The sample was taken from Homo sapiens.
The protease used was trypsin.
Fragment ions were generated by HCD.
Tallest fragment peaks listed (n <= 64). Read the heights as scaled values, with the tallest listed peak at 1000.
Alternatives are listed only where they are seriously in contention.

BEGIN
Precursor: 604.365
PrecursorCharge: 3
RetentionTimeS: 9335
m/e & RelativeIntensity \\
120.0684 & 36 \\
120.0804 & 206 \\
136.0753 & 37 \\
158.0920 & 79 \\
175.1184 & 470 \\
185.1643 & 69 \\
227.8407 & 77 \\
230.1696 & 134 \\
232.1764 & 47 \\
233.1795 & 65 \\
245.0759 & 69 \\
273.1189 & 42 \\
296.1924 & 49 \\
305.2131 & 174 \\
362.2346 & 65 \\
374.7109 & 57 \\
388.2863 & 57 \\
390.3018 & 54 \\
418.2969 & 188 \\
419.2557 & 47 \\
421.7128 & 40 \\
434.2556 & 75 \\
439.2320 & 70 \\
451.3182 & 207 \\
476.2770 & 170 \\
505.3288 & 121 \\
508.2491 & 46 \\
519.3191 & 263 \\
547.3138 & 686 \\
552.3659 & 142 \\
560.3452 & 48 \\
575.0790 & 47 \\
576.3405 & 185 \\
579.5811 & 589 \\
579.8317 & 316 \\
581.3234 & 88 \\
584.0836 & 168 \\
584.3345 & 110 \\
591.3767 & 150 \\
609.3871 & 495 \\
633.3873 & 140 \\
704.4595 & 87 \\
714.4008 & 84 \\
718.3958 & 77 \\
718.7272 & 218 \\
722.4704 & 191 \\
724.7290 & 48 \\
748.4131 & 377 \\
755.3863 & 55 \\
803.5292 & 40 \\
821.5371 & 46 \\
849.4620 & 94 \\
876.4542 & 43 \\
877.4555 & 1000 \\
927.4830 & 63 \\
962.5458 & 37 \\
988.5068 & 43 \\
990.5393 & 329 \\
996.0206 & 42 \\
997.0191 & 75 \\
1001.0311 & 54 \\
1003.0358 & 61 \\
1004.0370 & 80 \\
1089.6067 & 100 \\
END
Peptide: [+304.2071]-LSQDEIVLGTK[+304.2071]
Certainty: secure, 99%
Elemental formula: C68[13C]14H141N15[15N]4O25 | Intensity explained: 43% | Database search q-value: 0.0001 | Protein match: Kinesin light chain 2 (KLC2, Q9H0B6) | Observed mass: 1810.073 Da
Fragment matches:
ion	m/z
y3-H2O++	296.19
intact tag	305.21
a1	390.30
b1	418.30
y1	451.32
b2	505.33
y2	552.37
y3-H2O	591.38
y3	609.39
b3	633.39
y4-H2O	704.46
y4	722.47
b4	748.41
y5-H2O	803.53
y5	821.54
a5	849.46
b5	877.46
a6	962.55
b6	990.54
b7	1089.61